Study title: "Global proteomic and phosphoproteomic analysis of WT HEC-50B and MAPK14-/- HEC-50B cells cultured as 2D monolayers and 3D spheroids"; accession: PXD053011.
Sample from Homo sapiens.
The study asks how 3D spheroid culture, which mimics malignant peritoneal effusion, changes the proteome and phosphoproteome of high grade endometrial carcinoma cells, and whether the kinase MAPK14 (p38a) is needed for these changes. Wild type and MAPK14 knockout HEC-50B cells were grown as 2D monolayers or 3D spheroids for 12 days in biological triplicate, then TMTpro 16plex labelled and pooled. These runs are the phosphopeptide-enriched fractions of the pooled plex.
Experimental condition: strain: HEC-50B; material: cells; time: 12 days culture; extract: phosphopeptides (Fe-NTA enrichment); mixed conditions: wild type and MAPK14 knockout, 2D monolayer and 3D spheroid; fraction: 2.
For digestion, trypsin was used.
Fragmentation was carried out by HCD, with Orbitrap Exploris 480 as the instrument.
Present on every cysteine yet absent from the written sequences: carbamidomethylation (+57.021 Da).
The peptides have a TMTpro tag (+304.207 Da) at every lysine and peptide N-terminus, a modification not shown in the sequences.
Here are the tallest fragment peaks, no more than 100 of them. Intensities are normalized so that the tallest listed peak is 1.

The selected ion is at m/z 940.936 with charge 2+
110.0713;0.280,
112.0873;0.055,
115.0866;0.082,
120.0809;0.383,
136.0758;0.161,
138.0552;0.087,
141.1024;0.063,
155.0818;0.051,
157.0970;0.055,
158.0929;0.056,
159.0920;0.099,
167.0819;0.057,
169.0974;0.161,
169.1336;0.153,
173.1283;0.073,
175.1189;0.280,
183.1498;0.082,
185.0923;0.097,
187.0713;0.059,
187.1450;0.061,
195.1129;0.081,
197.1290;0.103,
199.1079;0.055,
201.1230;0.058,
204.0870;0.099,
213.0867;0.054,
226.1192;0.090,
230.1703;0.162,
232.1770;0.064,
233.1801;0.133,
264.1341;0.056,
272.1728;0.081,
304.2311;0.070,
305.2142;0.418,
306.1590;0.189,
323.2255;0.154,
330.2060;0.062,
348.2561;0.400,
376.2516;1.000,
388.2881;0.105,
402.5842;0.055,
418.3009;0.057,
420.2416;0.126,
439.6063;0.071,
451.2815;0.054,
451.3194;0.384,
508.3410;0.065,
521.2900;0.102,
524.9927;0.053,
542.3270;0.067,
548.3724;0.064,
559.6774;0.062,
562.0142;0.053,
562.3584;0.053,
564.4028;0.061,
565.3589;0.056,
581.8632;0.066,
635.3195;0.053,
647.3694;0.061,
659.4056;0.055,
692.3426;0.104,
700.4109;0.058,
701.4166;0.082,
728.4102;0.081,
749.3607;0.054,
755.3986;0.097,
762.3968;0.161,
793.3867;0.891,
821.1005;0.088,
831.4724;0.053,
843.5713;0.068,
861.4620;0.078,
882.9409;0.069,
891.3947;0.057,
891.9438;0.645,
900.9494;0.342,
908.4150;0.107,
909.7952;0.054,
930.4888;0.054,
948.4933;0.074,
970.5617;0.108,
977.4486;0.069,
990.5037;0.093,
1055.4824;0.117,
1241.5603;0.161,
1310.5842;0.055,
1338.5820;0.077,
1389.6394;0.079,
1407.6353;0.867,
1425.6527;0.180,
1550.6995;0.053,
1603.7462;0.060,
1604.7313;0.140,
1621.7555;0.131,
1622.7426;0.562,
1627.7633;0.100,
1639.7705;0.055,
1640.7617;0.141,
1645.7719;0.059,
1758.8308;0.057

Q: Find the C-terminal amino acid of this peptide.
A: Arginine, written R.

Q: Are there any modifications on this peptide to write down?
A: Yes, as follows: phosphorylation on S3.

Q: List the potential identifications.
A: APS(ph)WFDTGLSEMR 99%

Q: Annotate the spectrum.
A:
- 112.0873: imm R-NH3
- 120.0809: imm F
- 158.0929: y1-NH3
- 159.0920: imm W
- 173.1283: LS-CO internal
- 175.1189: y1
- 201.1230: LS internal
- 305.2142: whole tag
- 306.1590: y2
- 348.2561: a1
- 376.2516: b1
- 542.3270: b3-H3PO4
- 635.3195: y5
- 692.3426: y6
- 728.4102: b4-H3PO4
- 793.3867: y7
- 891.3947: y8-NH3
- 891.9438: precursor-H3PO4++
- 908.4150: y8
- 990.5037: b6-H3PO4
- 1055.4824: y9
- 1241.5603: y10
- 1310.5842: y11-H3PO4
- 1407.6353: y12-H3PO4

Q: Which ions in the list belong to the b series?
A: b1.